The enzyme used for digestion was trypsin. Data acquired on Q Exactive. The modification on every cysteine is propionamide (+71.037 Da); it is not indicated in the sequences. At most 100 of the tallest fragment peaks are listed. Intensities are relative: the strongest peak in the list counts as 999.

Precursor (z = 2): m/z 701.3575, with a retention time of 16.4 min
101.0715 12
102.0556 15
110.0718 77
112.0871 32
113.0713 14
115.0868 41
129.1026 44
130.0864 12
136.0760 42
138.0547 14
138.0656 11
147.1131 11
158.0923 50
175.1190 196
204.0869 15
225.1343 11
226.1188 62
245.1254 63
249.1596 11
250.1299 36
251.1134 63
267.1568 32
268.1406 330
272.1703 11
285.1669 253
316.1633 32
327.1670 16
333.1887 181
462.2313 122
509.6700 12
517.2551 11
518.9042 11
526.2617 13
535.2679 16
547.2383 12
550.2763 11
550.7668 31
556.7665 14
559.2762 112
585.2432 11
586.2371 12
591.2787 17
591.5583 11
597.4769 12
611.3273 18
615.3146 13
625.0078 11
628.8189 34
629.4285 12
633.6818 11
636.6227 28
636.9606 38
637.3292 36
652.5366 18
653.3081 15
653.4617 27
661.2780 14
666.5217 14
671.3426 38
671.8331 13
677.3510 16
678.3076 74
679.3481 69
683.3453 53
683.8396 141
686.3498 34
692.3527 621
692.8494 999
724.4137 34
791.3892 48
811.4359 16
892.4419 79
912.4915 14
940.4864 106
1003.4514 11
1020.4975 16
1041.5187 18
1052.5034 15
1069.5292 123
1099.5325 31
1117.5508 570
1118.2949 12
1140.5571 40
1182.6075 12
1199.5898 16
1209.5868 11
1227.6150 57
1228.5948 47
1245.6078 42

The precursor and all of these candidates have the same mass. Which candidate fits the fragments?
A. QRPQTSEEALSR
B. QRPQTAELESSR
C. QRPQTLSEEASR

QRPQTLSEEASR, labeled C.

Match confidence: confident
Marked peaks: [(175.1190, "y(1)"), (333.1887, "y(3)"), (462.2313, "y(4)"), (591.2787, "y(5)"), (678.3076, "y(6)"), (791.3892, "y(7)"), (892.4419, "y(8)"), (1020.4975, "y(9)"), (1117.5508, "y(10)"), (559.2762, "y(10)^2+"), (637.3292, "y(11)^2+"), (285.1669, "b(2)"), (611.3273, "b(5)"), (724.4137, "b(6)"), (811.4359, "b(7)"), (940.4864, "b(8)"), (1069.5292, "b(9)"), (535.2679, "b(9)^2+"), (1140.5571, "b(10)"), (158.0923, "y(1)-NH3"), (245.1254, "y(2)-NH3"), (316.1633, "y(3)-NH3"), (661.2780, "y(6)-NH3"), (1099.5325, "y(10)-H2O"), (550.2763, "y(10)-H2O^2+"), (550.7668, "y(10)-NH3^2+"), (628.8189, "y(11)-NH3^2+"), (267.1568, "b(2)-H2O"), (268.1406, "b(2)-NH3"), (1052.5034, "b(9)-NH3"), (526.2617, "b(9)-H2O^2+"), (1209.5868, "b(11)-H2O"), (101.0715, "a(1)"), (912.4915, "a(8)"), (692.3527, "parent-H2O^2+"), (692.8494, "parent-NH3^2+"), (226.1188, "internal-PQ"), (327.1670, "internal-PQT"), (102.0556, "Imm-E"), (112.0871, "Imm-R-NH3")]